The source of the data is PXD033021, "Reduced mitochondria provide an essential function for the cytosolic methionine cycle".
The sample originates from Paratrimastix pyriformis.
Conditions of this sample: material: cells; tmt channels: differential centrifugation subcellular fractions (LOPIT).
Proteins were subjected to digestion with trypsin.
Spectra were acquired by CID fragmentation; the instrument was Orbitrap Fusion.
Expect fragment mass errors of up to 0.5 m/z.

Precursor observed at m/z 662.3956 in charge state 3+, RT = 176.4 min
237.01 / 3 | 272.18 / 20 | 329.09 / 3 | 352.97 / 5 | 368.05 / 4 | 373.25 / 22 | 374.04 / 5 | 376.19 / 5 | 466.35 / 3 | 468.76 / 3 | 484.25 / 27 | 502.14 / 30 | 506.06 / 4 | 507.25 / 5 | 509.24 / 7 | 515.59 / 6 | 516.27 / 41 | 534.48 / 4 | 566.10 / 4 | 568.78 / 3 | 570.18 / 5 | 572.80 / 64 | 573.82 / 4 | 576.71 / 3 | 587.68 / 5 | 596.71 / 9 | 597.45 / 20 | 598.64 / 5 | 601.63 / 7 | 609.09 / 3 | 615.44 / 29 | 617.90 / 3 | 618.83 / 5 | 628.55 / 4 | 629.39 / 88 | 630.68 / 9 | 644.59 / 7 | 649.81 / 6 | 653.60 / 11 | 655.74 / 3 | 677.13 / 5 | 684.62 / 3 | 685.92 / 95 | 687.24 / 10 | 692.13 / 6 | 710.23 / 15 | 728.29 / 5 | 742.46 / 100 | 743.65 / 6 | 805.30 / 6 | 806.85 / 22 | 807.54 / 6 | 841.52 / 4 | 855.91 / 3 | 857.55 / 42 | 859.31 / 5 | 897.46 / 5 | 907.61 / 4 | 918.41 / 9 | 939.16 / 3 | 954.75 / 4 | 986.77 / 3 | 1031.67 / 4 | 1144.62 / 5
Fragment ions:
- 272.18: y2+
- 373.25: y3+
- 502.14: y4+
- 615.44: y5+
- 728.29: y6+
- 841.52: y7+
- 954.75: y8+
- 534.48: y9++
- 805.30: b6+
- 918.41: b7+
- 1031.67: b8+
- 516.27: b8++
- 1144.62: b9+
- 572.80: b9++
- 629.39: b10++
- 685.92: b11++
- 742.46: b12++
- 806.85: b13++
- 857.55: b14++
- 484.25: y4-H2O+
- 597.45: y5-H2O+
- 598.64: y5-H2O+ iso1
Candidates, best first:
1) [+229.1629]-TGVC[+57.0215]SALLLLLLETPR | confident
Chemical formula: C86[13C]4H158N21[15N]O25S
Calculated mass: 1984.1594 Da
Matched intensity: 75%
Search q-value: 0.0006
Protein: Cilia- and flagella-associated protein 44 (PAPYR_294, A0ABQ8UVC0)
Position in protein: 798-813
Neutral mass: 1984.165 Da
Residues whose order the peaks leave open: T1-A6, P15-R16